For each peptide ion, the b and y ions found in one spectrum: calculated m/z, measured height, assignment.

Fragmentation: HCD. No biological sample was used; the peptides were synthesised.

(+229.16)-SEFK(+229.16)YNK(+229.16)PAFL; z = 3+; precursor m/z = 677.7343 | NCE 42
132.102  8 <y1>,
279.170  64 <y2>,
317.202  52 <b1>,
350.207  5 <y3>,
446.245  100 <b2>,
447.260  50 <y4>,
475.789  31 <b4²⁺>,
557.321  19 <b5²⁺>,
593.313  33 <b3>,
614.342  53 <b6²⁺>,
719.945  8 <y8²⁺>,
792.971  8 <b7²⁺>,
804.518  30 <y5>,
858.000  25 <y10²⁺>,
918.561  14 <y6>,
950.571  16 <b4>,
1081.624  11 <y7>,
1113.635  9 <b5>,
1227.677  20 <b6>

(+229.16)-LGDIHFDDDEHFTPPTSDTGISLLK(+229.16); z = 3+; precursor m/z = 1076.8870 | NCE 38
343.254  23 <b1>,
376.276  93 <y1>,
383.226  9 <b5²⁺>,
489.360  44 <y2>,
514.274  9 <b7²⁺>,
515.303  87 <b3>,
571.788  12 <b8²⁺>,
602.444  19 <y3>,
628.387  35 <b4>,
629.301  53 <b9²⁺>,
680.898  15 <y11²⁺>,
689.476  59 <y4>,
693.822  73 <b10²⁺>,
729.424  100 <y12²⁺>,
762.352  80 <b11²⁺>,
765.446  38 <b5>,
835.886  18 <b12²⁺>,
859.581  18 <y6>,
912.514  21 <b6>,
960.629  36 <y7>,
1027.541  17 <b7>,
1075.656  10 <y8>,
1142.568  22 <b8>,
1162.688  21 <y9>,
1257.595  34 <b9>,
1360.788  19 <y11>,
1386.637  40 <b10>,
1457.841  47 <y12>,
1523.696  13 <b11>

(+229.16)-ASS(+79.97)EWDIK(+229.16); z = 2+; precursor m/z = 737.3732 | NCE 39
301.207  48 <b1>,
376.276  100 <y1>,
388.239  20 <b2>,
489.360  89 <y2>,
790.466  14 <y4>,
919.509  8 <y5>